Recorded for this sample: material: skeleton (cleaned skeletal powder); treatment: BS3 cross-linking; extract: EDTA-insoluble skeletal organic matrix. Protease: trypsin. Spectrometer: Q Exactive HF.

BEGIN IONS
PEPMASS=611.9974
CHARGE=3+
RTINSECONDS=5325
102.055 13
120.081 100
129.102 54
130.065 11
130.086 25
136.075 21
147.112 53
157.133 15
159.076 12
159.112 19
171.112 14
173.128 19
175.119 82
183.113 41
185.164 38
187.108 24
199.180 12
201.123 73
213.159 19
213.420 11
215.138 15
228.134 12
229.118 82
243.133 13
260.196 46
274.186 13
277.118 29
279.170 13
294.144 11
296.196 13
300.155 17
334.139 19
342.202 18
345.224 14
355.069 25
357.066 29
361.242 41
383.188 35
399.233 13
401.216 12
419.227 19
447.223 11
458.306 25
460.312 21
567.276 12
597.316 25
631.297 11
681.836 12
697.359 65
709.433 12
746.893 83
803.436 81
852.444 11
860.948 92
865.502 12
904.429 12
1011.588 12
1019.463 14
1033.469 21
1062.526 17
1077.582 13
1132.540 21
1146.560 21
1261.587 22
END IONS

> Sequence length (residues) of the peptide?
Residue count: 15.

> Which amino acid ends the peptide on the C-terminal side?
Lysine, written K.

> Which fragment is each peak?
m/z 147.11: y1
m/z 260.20: y2
m/z 361.24: y3
m/z 460.31: y4
m/z 865.50: y7
m/z 1077.58: y9
m/z 697.36: y11^2
m/z 746.89: y12^2
m/z 803.44: y13^2
m/z 860.95: y14^2
m/z 229.12: b2
m/z 342.20: b3
m/z 1132.54: b9
m/z 129.10: y1-H2O
m/z 130.09: y1-NH3
m/z 201.12: a2
m/z 185.16: int(IV-CO)
m/z 213.16: int(IV)
m/z 215.14: int(TL)
m/z 243.13: int(IE)
m/z 102.06: E immonium
m/z 136.08: Y immonium

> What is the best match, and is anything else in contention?
IDIVC(+57.02)RPDYIEVTLK (confident)